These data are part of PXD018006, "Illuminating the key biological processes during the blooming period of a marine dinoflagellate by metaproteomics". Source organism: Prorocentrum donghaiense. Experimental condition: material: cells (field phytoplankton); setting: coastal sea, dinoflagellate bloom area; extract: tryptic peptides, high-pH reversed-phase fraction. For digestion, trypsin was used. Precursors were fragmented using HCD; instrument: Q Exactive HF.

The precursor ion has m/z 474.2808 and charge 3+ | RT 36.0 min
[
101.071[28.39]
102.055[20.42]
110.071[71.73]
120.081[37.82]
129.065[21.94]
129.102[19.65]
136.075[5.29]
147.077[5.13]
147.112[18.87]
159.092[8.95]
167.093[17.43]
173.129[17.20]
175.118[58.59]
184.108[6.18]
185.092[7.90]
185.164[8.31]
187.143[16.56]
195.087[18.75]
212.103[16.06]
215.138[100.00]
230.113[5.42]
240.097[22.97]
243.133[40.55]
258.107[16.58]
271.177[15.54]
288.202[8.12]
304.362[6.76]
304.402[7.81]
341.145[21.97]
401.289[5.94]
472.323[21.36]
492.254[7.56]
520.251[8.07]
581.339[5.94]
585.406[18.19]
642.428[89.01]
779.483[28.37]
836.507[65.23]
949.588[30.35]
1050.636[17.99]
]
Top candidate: IEQTIGHGLAILR
Confidence: weak
Other contenders: IEQTLGHGLAILR [weak]
These differ only by I and L, which have the same mass.
Neutral mass: 1419.821 Da
Annotated peaks (best match): 101.071 imm Q, 102.055 imm E, 110.071 imm H, 167.093 internal GH-CO, 175.118 y1, 195.087 internal GH, 212.103 internal QT-H2O, 215.138 a2, 230.113 internal QT, 240.097 internal EQ-H2O, 243.133 b2, 258.107 internal EQ, 271.177 y2-NH3, 288.202 y2, 401.289 y3, 472.323 y4, 581.339 y11-NH3^2, 585.406 y5, 642.428 y6, 779.483 y7, 836.507 y8, 949.588 y9, 1050.636 y10